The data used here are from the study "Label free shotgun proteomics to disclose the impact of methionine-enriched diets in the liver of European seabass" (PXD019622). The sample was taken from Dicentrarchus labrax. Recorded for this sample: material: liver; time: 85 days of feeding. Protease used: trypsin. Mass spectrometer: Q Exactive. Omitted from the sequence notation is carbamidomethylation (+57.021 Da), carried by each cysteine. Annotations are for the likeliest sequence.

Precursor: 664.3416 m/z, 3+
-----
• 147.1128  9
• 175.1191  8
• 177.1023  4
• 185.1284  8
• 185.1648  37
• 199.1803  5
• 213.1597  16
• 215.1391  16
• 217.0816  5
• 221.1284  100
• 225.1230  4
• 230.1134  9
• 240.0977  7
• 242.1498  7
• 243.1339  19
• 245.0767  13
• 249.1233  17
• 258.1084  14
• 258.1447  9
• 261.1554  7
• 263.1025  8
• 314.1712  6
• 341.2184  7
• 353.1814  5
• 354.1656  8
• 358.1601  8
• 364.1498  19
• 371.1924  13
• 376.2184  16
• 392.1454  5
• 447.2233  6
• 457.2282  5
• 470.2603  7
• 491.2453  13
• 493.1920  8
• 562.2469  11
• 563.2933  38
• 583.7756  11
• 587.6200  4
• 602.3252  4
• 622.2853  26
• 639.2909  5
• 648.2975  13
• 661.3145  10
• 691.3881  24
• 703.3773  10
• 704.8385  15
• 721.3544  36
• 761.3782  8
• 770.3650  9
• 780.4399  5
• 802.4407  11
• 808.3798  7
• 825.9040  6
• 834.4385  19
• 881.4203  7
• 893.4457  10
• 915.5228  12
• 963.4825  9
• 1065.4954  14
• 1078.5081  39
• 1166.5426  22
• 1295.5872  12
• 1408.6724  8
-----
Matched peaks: 175.1191 (y(1)) | 185.1648 (a(2)) | 213.1597 (b(2)) | 341.2184 (b(3)) | 353.1814 (LQE-H2O internal) | 371.1924 (LQE internal) | 447.2233 (y(8)++) | 470.2603 (b(4)) | 563.2933 (y(5)) | 583.7756 (y(11)++) | 639.2909 (y(12)-H2O++) | 648.2975 (y(12)++) | 691.3881 (y(6)) | 704.8385 (y(13)++) | 761.3782 (y(14)++) | 825.9040 (y(15)++) | 881.4203 (y(16)-NH3++) | 893.4457 (y(8)) | 1065.4954 (y(10)) | 1166.5426 (y(11)) | 1295.5872 (y(12)) | 1408.6724 (y(13))
Leading candidate: VLQEILETGDSDKPSGFR - firm
Molecular formula: C86H139N23O31; Monoisotopic mass: 1990.0007 Da; Precursor mass error: +1.1 ppm; Backbone bonds with an ion: 11 of 17; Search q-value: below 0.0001; Neutral mass: 1990.003 Da; Stretches of unproven order: V1-L2, G9-D10, S11-D12, P14-F17
Further peaks fit a co-eluting peptide: TFDEIVMDTQK, charge 2, m/z 663.82; its peaks: 147.1128 (y(1)) | 249.1233 (b(2)) | 364.1498 (b(3)) | 376.2184 (y(3)) | 491.2453 (y(4)) | 493.1920 (b(4)) | 622.2853 (y(5)) | 721.3544 (y(6)) | 834.4385 (y(7)) | 963.4825 (y(8)) | 1078.5081 (y(9))